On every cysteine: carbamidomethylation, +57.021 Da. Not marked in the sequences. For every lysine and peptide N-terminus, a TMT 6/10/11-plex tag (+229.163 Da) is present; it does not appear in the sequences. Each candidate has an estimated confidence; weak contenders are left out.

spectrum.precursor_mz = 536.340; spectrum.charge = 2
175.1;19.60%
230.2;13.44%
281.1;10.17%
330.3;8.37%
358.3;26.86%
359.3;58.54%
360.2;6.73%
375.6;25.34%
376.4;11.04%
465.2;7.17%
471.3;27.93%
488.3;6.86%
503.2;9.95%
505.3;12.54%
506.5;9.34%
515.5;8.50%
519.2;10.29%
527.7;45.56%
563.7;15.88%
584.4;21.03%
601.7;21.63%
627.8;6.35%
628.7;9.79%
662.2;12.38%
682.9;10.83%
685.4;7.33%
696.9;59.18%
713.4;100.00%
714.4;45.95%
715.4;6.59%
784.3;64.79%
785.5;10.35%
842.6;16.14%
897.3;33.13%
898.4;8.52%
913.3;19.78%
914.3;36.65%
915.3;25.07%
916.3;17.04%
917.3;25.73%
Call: QILEALR [highly likely] or QLLEALR [less likely]
Bond coverage: 5 of 6
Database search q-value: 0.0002
Peak identities, taking the likeliest candidate:
y1: 175.1
a1: 330.3
b1: 358.3
y3: 359.3
y3 isotope: 360.2
b2: 471.3
y4: 488.3
prec-H2O^2: 527.7
b3: 584.4
a4: 685.4
b4: 713.4

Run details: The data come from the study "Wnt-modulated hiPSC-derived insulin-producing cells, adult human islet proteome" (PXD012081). The sample was prepared from Homo sapiens. Cells and islets lysed, FASP digestion, TMT 11-plex labelling, offline basic pH reversed-phase fractionation into 12 fractions; nanoLC (Accucore C18, 2.5 h gradient) on Orbitrap Fusion with multi-notch SPS-MS3 quantification. Experimental condition: run type: fraction series; material: hiPSC-derived pancreatic endocrine cells and adult pancreatic islets (mixed in TMT pool); extract: basic pH reversed-phase peptide fraction. Digestion: trypsin. MS instrument: Orbitrap Fusion | fragmentation: CID. The fragment scans are low resolution (about ±0.5 m/z).